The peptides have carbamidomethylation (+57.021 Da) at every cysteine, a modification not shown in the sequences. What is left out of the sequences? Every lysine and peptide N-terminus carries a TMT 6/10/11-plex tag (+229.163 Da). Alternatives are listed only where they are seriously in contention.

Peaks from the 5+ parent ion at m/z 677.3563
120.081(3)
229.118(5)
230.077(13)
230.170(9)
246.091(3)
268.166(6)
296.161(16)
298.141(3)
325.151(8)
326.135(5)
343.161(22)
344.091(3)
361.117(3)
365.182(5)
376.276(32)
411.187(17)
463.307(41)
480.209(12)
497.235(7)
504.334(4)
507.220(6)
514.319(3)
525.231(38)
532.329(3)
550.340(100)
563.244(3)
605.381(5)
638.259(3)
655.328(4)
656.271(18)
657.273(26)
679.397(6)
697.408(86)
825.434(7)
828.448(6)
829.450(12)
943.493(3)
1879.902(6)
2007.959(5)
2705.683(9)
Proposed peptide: YFDLGLPNRDQTDDQVTIDSALATQK
Posterior probability: 0.90
Theoretical neutral mass: 3381.7458 Da
Precursor mass error: -0.2 ppm
Backbone bonds with an ion: 7 of 25
Protein: Isocitrate dehydrogenase [NADP], mitochondrial (IDH2, P48735)
Protein's organism: Homo sapiens
Measured neutral mass: 3381.745 Da
Ion assignments:
Imm-F 120.081
intact tag 230.170
y1 376.276
y2 504.334
y3 605.381
b3 655.328
y11-H2O²⁺ 679.397
b5 825.434
b14 1879.902
b15 2007.959

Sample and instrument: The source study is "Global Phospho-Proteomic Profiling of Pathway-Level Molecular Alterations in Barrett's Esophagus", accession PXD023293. The sample was sourced from Homo sapiens. Conditions of this sample: material: esophageal biopsy; multiplexed: Barrett's esophagus, paired adjacent normal and non-Barrett's control biopsies. Enzymatic digestion was performed using trypsin. MS/MS acquired on Q Exactive HF-X. Multiply charged fragments may be listed at their singly charged m/z, since the data were charge-deconvoluted.